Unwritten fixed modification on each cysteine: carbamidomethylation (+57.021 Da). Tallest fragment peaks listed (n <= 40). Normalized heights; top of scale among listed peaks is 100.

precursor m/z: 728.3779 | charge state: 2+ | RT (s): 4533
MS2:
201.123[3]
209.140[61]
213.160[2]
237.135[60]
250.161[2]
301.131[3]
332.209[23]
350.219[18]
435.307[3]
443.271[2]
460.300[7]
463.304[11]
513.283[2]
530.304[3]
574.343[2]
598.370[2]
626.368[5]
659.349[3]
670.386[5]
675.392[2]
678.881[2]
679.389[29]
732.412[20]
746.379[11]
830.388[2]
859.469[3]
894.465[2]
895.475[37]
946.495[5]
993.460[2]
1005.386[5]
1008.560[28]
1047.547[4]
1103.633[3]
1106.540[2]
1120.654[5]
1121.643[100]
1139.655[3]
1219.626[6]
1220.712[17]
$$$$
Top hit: HVLLYGTNPLS(+79.97)R(+6.02)
Confidence in the match: 98%
Modified residues: phosphorylation on S11 and a heavy SILAC label on R12
Elemental formula: C56[13C]6H101N18O20P
Theoretical neutral mass: 1454.7378 Da
Cleavages seen: 4 of 11
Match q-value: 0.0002
From protein: Histone deacetylase 7 (HDAC7, Q8WUI4)
Organism: Homo sapiens
What each peak is:
- a2, 209.140
- internal VL, 213.160
- b2, 237.135
- y2-H3PO4, 250.161
- b3-H2O, 332.209
- b3, 350.219
- a4, 435.307
- y4-H3PO4, 460.300
- b4, 463.304
- y5-H3PO4, 574.343
- a5, 598.370
- b5, 626.368
- y6-H3PO4, 675.392
- precursor-H3PO4(2+), 679.389
- y7-H3PO4, 732.412
- y7, 830.388
- y8-H3PO4, 895.475
- y8, 993.460
- y9-H3PO4, 1008.560
- y9, 1106.540
- y10-H3PO4, 1121.643
- y10, 1219.626
- y11-H3PO4, 1220.712

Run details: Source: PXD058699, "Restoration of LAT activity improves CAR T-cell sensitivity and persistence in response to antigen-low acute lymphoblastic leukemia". The sample was prepared from Homo sapiens. The study asks why CD22BBz CAR T-cells respond poorly to antigen-low leukemia, using SILAC phosphoproteomics. CD22BBz CAR Jurkat cells were co-incubated for 15 minutes with NALM6 cells expressing wild-type or low CD22. Heavy and light CAR-Jurkat cells were mixed per replicate, with label-flip in two of four replicates. The sample: strain: Jurkat (CD22BBz CAR clone) co-incubated with NALM6; material: cells; time: 15 min co-incubation; extract: phosphopeptides (TiO2 and Fe-NTA enrichment); fraction: high pH fraction 6. Digested with trypsin. Fragmentation: HCD; instrument: Q Exactive HF-X.